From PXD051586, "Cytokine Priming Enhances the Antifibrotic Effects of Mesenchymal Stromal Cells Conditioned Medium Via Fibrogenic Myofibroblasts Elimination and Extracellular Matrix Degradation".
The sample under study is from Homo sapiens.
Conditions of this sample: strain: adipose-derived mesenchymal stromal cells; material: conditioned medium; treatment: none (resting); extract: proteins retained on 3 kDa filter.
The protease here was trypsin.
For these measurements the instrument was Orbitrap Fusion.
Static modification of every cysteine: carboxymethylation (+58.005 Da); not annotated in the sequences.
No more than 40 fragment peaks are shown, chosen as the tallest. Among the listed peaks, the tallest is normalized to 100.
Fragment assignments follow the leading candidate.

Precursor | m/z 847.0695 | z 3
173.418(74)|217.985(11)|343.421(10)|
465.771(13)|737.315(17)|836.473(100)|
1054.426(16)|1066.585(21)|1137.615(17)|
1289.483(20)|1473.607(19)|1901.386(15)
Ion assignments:
836.473	y8
1066.585	y10
1137.615	y11
1289.483	b10
1473.607	b12
737.315	b12++
Best candidate: KSVDDYQECYLAMVPSHAVVAR 0.60